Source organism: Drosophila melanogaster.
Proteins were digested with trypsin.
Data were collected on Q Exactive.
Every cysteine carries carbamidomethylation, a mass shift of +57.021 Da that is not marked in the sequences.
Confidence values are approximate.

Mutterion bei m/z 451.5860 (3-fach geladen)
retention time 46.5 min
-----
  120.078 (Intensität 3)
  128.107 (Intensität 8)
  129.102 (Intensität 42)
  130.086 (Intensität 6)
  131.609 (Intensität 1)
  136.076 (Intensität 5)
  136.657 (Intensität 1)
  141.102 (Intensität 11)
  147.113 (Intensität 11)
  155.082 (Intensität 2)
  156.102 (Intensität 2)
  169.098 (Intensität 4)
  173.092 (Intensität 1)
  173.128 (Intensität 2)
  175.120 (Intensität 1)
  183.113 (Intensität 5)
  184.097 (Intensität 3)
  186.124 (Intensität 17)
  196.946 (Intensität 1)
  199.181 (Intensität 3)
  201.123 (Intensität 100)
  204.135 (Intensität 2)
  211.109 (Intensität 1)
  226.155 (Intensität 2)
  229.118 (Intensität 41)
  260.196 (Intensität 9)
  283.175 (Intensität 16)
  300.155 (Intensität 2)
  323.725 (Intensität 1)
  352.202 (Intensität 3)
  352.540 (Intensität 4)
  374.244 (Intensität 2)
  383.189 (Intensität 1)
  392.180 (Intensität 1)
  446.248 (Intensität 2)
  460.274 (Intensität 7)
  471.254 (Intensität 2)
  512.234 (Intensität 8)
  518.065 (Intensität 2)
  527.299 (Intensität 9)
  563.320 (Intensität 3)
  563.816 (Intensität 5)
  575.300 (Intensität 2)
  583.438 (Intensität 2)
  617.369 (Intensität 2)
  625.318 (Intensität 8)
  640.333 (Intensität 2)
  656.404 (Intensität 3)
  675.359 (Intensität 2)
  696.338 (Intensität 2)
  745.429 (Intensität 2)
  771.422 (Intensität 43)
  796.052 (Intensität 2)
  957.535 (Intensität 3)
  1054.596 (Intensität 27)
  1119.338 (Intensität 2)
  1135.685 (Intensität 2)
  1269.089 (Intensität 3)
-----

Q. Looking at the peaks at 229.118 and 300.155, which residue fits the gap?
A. With a residue mass of 71.037, alanine (A) matches the gap of 71.037.

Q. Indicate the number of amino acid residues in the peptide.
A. Residues: 13.

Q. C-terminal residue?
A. Lysine, K.

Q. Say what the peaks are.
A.
  147.11 y1 +K
  260.20 y2 +I
  460.27 y4 +AE
  575.30 y5 +D
  771.42 y7 +PV
  527.30 y10(2+) +PGK
  229.12 b2 +DL
  300.16 b3 +A
  129.10 y1-H2O
  130.09 y1-NH3
  211.11 b2-H2O
  201.12 a2
  141.10 internal AP-CO
  155.08 internal PG
  169.10 internal AP
  186.12 internal GK
  226.16 internal KP
  283.18 internal PGK
  383.19 internal PVDA
  512.23 internal PVDAE
  625.32 internal PVDAEI

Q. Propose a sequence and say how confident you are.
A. DLAPGKPVDAEIK
ID confidence: 99%

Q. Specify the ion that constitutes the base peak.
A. m/z 201.123, ion a2, the first 2 residues (DL), charge 1+, minus CO.

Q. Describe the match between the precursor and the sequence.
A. The error is +1.1 ppm relative to the theoretical m/z of 451.5855.

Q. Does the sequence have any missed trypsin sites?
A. No site was missed.